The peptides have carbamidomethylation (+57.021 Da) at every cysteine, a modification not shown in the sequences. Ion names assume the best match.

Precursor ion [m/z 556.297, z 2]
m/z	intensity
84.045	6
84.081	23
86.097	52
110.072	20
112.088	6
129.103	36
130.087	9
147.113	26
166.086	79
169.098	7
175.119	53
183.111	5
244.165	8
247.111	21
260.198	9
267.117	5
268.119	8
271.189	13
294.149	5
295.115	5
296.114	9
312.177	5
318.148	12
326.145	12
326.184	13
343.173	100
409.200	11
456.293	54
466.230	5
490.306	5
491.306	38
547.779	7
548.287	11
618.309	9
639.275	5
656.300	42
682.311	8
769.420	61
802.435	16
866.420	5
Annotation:
175.119: y1+ +R
456.293: y4+ +LPA
769.420: y7+ +PTD
343.173: b3+ +RAD
656.300: b6+ +PTD
326.184: y3-NH3+
326.145: b3-NH3+
639.275: b6-NH3+
547.779: prec-NH3++
169.098: int. PA
86.097: imm L/I
112.088: imm R-NH3
What it could be:
#1 RADPTDLPAR (fairly confident, 90%)
Modified residues: none
Calculated mass: 1110.5782 Da
Matched intensity: 50%
Bonds covered: 3 of 9
Protein: Aminopeptidase (LMXM_08_29_2240, E9ALJ9)
Location: 703-712
Taxon: Leishmania mexicana
Residues the ladder does not order: R1-D3, P4-D6, L7-A9

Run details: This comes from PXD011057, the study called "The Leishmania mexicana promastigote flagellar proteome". In terms of species, the sample is from Leishmania mexicana MHOM/GT/2001/U1103. The study defines the protein composition of the Leishmania mexicana promastigote flagellum. Promastigotes were deflagellated by calcium shock and mechanical shearing; isolated flagella and deflagellated cell bodies were each split into detergent-soluble and detergent-insoluble fractions, and the four fractions were compared by label-free spectral index quantitation (SINQ) to find proteins enriched in each. Sample conditions: run type: fraction series; time: promastigote stage; material: deflagellated cell bodies; extract: detergent-soluble (1% octylglucoside supernatant); fraction: gel slice 3. The sample was digested using trypsin. The data come from Q Exactive.